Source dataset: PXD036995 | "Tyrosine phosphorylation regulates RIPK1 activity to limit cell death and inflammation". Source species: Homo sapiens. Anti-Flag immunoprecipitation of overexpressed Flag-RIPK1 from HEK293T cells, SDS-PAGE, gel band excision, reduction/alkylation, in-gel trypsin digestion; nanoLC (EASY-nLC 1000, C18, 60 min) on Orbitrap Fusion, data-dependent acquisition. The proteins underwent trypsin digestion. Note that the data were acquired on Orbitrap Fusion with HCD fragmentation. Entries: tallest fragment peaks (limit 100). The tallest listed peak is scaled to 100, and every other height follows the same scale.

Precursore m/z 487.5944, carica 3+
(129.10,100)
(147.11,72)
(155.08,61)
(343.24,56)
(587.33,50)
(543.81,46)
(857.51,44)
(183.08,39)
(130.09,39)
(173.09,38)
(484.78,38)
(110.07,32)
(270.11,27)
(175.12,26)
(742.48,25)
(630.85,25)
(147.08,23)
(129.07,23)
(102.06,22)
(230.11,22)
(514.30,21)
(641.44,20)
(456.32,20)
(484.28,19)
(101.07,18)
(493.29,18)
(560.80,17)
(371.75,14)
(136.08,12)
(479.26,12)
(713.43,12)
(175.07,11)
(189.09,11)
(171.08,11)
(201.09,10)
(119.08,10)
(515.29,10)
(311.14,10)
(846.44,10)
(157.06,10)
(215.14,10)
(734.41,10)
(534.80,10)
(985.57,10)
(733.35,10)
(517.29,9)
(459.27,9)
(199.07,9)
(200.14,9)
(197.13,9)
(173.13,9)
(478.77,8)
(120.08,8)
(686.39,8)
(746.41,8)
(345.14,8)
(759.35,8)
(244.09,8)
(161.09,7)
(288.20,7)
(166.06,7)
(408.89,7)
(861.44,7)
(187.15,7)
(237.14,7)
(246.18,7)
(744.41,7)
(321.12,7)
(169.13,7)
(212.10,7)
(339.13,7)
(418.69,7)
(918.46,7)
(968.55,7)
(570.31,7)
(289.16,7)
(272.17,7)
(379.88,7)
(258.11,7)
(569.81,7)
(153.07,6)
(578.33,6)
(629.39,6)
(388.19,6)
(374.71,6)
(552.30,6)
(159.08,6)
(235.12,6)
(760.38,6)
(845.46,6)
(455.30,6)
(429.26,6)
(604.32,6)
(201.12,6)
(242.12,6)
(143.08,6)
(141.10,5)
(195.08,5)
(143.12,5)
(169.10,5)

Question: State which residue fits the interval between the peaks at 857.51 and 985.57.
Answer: Gap of 128.06 observed, consistent with residue mass 128.06 for glutamine (Q).

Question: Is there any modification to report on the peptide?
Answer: No, none to report.

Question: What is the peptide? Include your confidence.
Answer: {"EASSTQDTGKLPVK": "99%"}

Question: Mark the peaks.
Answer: y1 at 147.11; y2 at 246.18; y3 at 343.24; y4 at 456.32; y6 at 641.44; y7 at 742.48; y7²⁺ at 371.75; y8 at 857.51; y8²⁺ at 429.26; y9 at 985.57; y9²⁺ at 493.29; y10²⁺ at 543.81; y11²⁺ at 587.33; y12²⁺ at 630.85; b2 at 201.09; y1-H2O at 129.10; y1-NH3 at 130.09; y9-NH3 at 968.55; y9-H2O²⁺ at 484.28; y9-NH3²⁺ at 484.78; y10-H2O²⁺ at 534.80; y11-H2O²⁺ at 578.33; b2-H2O at 183.08; b3-H2O at 270.11; a1 at 102.06; a2 at 173.09; internal SS-CO at 147.08; internal SS-H2O at 157.06; internal AS at 159.08; internal ST-CO at 161.09; internal PV-CO at 169.13; internal ST-H2O at 171.08; internal SS at 175.07; internal ST at 189.09; internal PV at 197.13; internal TQ-H2O at 212.10; internal TQ at 230.11; internal QD at 244.09; internal TQD at 345.14; Imm-Q at 101.07

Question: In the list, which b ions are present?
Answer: b2.